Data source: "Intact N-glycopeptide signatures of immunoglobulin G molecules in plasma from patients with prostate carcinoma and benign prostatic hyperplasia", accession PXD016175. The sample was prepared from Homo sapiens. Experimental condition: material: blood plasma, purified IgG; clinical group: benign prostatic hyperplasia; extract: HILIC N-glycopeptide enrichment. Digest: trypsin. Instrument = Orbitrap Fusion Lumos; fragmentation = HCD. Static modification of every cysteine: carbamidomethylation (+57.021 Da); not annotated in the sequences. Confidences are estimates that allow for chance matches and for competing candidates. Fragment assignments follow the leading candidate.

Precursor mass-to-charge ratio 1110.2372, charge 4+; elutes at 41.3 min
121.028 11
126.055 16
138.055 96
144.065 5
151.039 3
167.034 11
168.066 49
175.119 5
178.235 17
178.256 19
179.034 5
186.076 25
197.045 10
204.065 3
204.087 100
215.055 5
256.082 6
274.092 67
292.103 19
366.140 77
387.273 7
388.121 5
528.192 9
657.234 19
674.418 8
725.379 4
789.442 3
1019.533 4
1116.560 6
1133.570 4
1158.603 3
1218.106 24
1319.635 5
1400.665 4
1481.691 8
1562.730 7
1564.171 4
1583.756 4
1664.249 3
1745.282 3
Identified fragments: y1 175.12, y3 387.27, y6 674.42, y7 789.44, y9 1019.53, y10 1133.57, b7 725.38, y10-17 1116.56, oxonium HexNAc fragment 138.06, oxonium HexNAc fragment 144.07, oxonium HexNAc-2H2O 168.07, oxonium HexNAc-H2O 186.08, oxonium HexNAc 204.09, oxonium NeuAc-H2O 274.09, oxonium NeuAc 292.10, oxonium HexHexNAc 366.14, oxonium Hex2HexNAc 528.19, oxonium HexHexNAcNeuAc 657.23, Y1^2+ 1218.11, Y3^2+ 1400.67, Y4^2+ 1481.69, Y5^2+ 1562.73
Likeliest peptide: LDAPTNLQFVN(HexNAc4Hex5NeuAc2)ETDSTVLVR as its M+1 isotope - very likely
Modified residues: an N-glycan of composition HexNAc4Hex5NeuAc2 on N11
Molecular formula: C181H294N32O95
Calculated monoisotopic mass: 4435.9158 Da
Explained intensity: 81%
Protein match: Fibronectin (FN1, P02751)